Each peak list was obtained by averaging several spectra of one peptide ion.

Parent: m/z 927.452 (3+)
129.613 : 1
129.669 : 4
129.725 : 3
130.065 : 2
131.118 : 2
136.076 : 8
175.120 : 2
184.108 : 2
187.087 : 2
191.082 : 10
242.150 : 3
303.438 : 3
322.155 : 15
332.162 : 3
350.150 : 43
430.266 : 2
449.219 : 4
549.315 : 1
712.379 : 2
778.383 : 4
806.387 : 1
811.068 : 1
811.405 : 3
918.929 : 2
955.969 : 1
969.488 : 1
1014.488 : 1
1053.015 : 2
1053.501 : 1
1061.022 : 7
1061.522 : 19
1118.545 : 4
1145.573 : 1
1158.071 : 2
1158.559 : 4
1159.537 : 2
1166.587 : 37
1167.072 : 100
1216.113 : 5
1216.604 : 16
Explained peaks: [(136.076, "immonium Y"), (175.120, "y1"), (322.155, "a2"), (350.150, "b2"), (449.219, "b3"), (549.315, "y5"), (712.379, "y6"), (811.068, "y21 3+"), (811.405, "y21 3+ isotope"), (969.488, "y8"), (1053.501, "y9-NH3"), (1061.022, "y18 2+"), (1158.071, "y20-NH3 2+"), (1158.559, "y20-NH3 2+ isotope"), (1216.113, "y21 2+")]
First choice: YWVPNPNLRPETNETQEYGFGLR
Confidence in the match: fairly high, 90%
PTMs: none; Calculated mass: 2779.3354 Da; Intensity explained: 30%; Order taken from the database: Y1-W2, P4-N5, P6-T15, Q16-E17, G19-L22

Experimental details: The sample was taken from Escherichia coli. For these spectra the fragmentation method was HCD.